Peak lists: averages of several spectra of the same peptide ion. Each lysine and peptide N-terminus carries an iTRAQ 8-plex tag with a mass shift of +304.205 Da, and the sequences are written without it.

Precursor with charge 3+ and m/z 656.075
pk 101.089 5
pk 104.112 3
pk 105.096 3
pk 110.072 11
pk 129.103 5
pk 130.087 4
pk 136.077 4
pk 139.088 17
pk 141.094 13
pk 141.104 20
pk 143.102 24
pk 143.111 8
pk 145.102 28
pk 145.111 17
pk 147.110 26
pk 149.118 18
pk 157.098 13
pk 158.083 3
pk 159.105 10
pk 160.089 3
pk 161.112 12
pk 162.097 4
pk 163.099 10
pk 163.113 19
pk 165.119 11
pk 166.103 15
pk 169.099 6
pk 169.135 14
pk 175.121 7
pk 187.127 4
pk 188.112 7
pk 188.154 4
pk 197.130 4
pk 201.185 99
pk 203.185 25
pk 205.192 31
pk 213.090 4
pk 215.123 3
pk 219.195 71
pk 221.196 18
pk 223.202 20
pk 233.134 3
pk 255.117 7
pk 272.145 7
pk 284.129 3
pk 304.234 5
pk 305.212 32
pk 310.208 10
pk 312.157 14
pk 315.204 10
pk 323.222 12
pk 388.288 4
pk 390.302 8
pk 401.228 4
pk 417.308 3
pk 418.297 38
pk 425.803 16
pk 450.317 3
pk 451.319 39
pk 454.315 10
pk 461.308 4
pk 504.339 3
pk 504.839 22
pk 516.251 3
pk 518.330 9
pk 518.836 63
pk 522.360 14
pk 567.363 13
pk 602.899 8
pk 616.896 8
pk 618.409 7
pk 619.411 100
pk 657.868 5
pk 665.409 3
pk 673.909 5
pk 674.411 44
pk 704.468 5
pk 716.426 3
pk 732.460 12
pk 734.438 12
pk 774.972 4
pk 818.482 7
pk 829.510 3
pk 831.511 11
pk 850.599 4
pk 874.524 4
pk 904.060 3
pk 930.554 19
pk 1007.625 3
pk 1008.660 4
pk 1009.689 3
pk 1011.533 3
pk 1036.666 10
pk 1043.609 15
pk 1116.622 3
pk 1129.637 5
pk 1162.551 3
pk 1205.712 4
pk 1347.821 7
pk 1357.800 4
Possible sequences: {"IKGEPVDPAK": 0.99}
Elemental formula: C68[13C]21H152N21[15N]3O24; Theoretical neutral mass: 1965.2027 Da; Intensity explained: 37%; Cleavages seen: 9 of 9; Taxon: Escherichia coli; Order taken from the database: none
Fragment ions: GEP internal at 284.129, intact tag at 305.212, y3²⁺ at 310.208, PVD internal at 312.157, a1 at 390.302, b1 at 418.297, b2²⁺ at 425.803, y1 at 451.319, b3²⁺ at 454.315, y2-H2O at 504.339, b4²⁺ at 518.836, y2 at 522.360, b5²⁺ at 567.363, b6²⁺ at 616.896, y3 at 619.411, b7-H2O²⁺ at 665.409, b7²⁺ at 674.411, y4-H2O at 716.426, y4 at 734.438, y9²⁺ at 774.972, b2 at 850.599, y6 at 930.554, a4 at 1008.660, b4 at 1036.666, y8 at 1116.622, b7 at 1347.821

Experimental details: The material is from Escherichia coli. These are HCD spectra.